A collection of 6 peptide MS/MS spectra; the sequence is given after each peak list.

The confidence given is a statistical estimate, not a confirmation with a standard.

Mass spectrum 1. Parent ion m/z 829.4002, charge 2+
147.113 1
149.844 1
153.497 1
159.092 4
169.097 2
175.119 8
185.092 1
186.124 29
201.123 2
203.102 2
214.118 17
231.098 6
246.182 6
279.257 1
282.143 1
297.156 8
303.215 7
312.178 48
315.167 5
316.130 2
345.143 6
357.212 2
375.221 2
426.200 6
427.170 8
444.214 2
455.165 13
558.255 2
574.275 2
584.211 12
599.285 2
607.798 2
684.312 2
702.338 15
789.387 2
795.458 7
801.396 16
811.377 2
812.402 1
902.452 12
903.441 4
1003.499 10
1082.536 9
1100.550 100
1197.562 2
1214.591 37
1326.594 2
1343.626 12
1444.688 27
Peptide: NVTENPTTVQFDHR 99%
Fragment ions: 175.12 is y1+; 185.09 is internal TT-H2O; 186.12 is a2+; 201.12 is internal VT; 203.10 is internal TT; 214.12 is b2+; 231.10 is internal TE; 297.16 is b3-H2O+; 312.18 is y2+; 315.17 is b3+; 345.14 is internal TEN; 426.20 is b4-H2O+; 444.21 is b4+; 558.26 is b5+; 574.28 is y4+; 599.29 is y10-NH3++; 607.80 is y10++; 684.31 is y5-H2O+; 702.34 is y5+; 801.40 is y6+; 902.45 is y7+; 1003.50 is y8+; 1082.54 is y9-H2O+; 1100.55 is y9+; 1197.56 is y10-NH3+; 1214.59 is y10+; 1326.59 is y11-NH3+; 1343.63 is y11+; 1444.69 is y12+

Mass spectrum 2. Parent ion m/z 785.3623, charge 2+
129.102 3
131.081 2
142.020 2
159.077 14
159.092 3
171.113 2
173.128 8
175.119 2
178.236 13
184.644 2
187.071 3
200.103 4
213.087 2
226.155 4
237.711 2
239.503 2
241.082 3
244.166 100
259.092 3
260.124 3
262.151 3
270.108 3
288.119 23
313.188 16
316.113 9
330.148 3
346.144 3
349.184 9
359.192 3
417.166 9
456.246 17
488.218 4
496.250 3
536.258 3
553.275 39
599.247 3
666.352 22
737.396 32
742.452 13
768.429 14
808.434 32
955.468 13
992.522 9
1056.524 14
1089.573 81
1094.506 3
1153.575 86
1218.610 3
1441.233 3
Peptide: TGEEPTM(ox)AAIGFSSR 99%
Fragment ions: 131.08 is a2+; 159.08 is b2+; 171.11 is internal IG; 175.12 is y1+; 187.07 is internal GE; 241.08 is internal EE-H2O; 259.09 is internal EE; 260.12 is a3+; 262.15 is y2+; 270.11 is b3-H2O+; 288.12 is b3+; 313.19 is internal AAIG; 316.11 is internal GEE; 346.14 is internal PTM(ox); 349.18 is y3+; 417.17 is b4+; 488.22 is internal PTM(ox)AA; 496.25 is y4+; 553.28 is y5+; 666.35 is y6+; 737.40 is y7+; 808.43 is y8+; 955.47 is y9+; 992.52 is y10-CH4SO+; 1056.52 is y10+; 1089.57 is y11-CH4SO+; 1153.58 is y11+; 1218.61 is y12-CH4SO+

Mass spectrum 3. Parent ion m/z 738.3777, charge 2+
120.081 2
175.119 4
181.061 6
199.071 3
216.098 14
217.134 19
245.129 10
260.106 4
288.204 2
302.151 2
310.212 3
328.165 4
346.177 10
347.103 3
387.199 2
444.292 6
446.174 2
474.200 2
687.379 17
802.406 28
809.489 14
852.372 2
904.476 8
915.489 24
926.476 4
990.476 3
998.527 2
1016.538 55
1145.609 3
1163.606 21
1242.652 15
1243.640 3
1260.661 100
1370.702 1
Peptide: SQPFTIDNEGVIR 99%
Fragment ions: 120.08 is imm F; 175.12 is y1+; 199.07 is b2-NH3+; 216.10 is b2+; 217.13 is internal PF-CO; 245.13 is internal PF; 288.20 is y2+; 328.17 is internal PFT-H2O; 346.18 is internal PFT; 444.29 is y4+; 687.38 is y6+; 802.41 is y7+; 915.49 is y8+; 998.53 is y9-H2O+; 1016.54 is y9+; 1163.61 is y10+; 1242.65 is y11-H2O+; 1243.64 is y11-NH3+; 1260.66 is y11+; 1370.70 is y12-H2O+

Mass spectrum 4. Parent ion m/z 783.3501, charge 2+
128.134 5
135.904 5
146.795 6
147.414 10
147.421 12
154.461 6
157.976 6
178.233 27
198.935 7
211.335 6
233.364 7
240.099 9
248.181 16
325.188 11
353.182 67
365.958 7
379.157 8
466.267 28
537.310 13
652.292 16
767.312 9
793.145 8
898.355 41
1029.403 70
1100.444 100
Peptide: (pyro)-QQLLAMMDTMMGGR 99%
Fragment ions: 240.10 is b2+; 325.19 is a3+; 353.18 is b3+; 466.27 is b4+; 537.31 is b5+; 652.29 is y6+; 767.31 is y7+; 898.36 is y8+; 1029.40 is y9+; 1100.44 is y10+

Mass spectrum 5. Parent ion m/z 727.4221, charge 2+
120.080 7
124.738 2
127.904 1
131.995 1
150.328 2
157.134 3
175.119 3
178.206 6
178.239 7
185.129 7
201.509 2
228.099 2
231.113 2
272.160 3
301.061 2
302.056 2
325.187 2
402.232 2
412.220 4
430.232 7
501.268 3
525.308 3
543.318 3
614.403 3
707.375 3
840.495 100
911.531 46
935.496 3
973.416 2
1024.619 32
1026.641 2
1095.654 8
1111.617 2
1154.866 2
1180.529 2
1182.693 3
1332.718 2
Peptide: LASSALAPEAAALLR 99%
Fragment ions: 157.13 is a2+; 175.12 is y1+; 185.13 is b2+; 272.16 is b3+; 412.22 is b5-H2O+; 430.23 is b5+; 525.31 is b6-H2O+; 543.32 is b6+; 614.40 is y6+; 840.50 is y8+; 911.53 is y9+; 1024.62 is y10+; 1095.65 is y11+; 1182.69 is y12+

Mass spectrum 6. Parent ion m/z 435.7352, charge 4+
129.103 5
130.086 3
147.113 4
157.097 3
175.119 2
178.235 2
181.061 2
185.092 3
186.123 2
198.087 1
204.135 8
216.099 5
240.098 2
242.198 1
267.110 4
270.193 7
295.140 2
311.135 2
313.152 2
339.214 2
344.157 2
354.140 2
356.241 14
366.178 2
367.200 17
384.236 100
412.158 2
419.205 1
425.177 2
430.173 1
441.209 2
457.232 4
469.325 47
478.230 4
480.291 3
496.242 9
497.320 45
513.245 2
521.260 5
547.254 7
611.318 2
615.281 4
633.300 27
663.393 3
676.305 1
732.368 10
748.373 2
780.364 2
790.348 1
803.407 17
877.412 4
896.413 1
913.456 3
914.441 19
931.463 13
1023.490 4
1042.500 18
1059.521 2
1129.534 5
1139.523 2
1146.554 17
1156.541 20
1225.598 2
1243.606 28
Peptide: RLNLPSQQAVHEYGK 99%
Fragment ions: 129.10 is y1-H2O+; 130.09 is y1-NH3+; 147.11 is y1+; 157.10 is internal PS-CO; 185.09 is internal PS; 186.12 is y2-H2O+; 198.09 is internal SQ-H2O; 204.14 is y2+; 216.10 is internal SQ; 242.20 is a2+; 267.11 is internal HE; 270.19 is b2+; 295.14 is internal PSQ-H2O; 313.15 is internal PSQ; 344.16 is internal SQQ; 356.24 is a3+; 366.18 is internal VHE; 367.20 is y3+; 384.24 is b3+; 430.17 is internal HEY; 441.21 is internal PSQQ; 457.23 is y8-H2O++; 469.33 is a4+; 478.23 is y4-H2O+; 480.29 is b4-NH3+; 496.24 is y4+; 497.32 is b4+; 521.26 is y9-H2O++; 611.32 is internal PSQQAV; 633.30 is y5+; 663.39 is b6-H2O+; 732.37 is y6+; 803.41 is y7+; 913.46 is y8-H2O+; 914.44 is y8-NH3+; 931.46 is y8+; 1042.50 is y9-NH3+; 1059.52 is y9+; 1129.53 is y10-NH3+; 1146.55 is y10+; 1225.60 is y11-H2O+; 1243.61 is y11+

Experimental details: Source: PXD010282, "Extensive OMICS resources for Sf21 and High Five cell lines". Species listed for the study: Spodoptera frugiperda and Trichoplusia ni. Digestion enzyme: trypsin. Peaks come from MaxQuant's processed lists, in which most multiply charged fragments are given as 1+.